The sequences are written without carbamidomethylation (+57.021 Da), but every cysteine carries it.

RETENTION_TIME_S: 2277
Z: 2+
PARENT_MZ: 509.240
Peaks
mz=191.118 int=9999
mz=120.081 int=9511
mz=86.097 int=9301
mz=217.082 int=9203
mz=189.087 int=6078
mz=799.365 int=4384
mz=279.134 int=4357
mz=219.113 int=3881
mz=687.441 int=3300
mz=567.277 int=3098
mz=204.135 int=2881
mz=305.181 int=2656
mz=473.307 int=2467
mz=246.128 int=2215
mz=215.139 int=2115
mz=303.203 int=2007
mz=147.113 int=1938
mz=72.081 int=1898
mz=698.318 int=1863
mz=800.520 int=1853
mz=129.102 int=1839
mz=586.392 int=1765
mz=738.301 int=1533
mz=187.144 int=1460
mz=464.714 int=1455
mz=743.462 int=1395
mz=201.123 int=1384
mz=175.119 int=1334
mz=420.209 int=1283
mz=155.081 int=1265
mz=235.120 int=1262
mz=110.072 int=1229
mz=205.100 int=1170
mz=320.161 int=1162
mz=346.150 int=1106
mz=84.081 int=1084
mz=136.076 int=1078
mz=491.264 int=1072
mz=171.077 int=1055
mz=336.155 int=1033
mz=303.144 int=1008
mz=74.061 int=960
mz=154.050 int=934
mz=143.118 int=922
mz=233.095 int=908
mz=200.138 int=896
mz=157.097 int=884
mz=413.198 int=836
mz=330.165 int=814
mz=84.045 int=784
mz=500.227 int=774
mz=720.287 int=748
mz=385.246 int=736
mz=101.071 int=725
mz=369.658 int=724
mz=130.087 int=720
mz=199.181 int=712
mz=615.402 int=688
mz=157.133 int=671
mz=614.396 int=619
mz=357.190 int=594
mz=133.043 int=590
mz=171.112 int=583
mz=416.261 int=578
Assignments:
147.11 y1
204.14 y2
305.18 y3
420.21 y4
567.28 y5
698.32 y6
799.37 y7
219.11 b2
320.16 b3
129.10 y1-H2O
130.09 y1-NH3
464.71 y8-H2O 2+
191.12 a2
74.06 imm. T
84.08 imm. K-NH3
120.08 imm. F
Peptide matches:
1) AFTMFDTGK | high
Mods: none
Formula: C46H68N10O14S
Calculated mass: 1016.4637 Da
Matched intensity: 38%
Bonds covered: 7 of 8
Protein's organism: Psylliodes chrysocephalus
Observed mass: 1016.465 Da
Residues the ladder does not order: A1-F2

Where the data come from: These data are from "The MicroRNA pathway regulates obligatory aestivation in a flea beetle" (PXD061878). Origin (species): Psylliodes chrysocephalus. Recorded for this sample: material: whole body, adult females (pool of 4). enzyme=trypsin. How were the spectra acquired? On Q Exactive, using HCD.